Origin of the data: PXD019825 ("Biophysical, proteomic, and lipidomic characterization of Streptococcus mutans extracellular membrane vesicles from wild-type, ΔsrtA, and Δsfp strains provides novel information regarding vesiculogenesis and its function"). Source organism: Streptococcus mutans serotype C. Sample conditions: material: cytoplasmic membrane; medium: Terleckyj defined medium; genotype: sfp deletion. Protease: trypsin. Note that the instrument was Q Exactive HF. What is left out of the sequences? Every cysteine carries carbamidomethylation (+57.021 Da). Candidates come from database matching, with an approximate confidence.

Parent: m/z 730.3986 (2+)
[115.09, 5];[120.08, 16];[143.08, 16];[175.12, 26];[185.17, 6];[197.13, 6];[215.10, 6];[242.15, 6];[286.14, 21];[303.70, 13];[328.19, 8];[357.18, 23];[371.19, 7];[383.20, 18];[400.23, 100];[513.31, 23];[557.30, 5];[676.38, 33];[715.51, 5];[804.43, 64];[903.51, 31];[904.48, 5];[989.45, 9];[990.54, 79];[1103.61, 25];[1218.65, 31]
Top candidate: AAVDLSVQYIPQR
Reliability: 0.99
Modifications: none
Calculated mass: 1458.7831 Da
Precursor error: -0.3 ppm
Bonds covered: 10 of 12
Source protein: ATP-dependent Clp protease ATP-binding subunit (IGS65_003420, A0AAX1K4C1)
Order not fixed by the main ion series: P11-Q12
Matched peaks: {"y3": 400.23, "y8": 990.54, "y6": 804.43, "y5": 676.38, "y7": 903.51, "y10": 1218.65, "y1": 175.12, "y9": 1103.61, "b4": 357.18, "y4": 513.31, "int AVD": 286.14, "y3-NH3": 383.20, "b2": 143.08, "int VDL": 328.19, "b3": 242.15, "int VD": 215.10, "b6": 557.30, "a2": 115.09}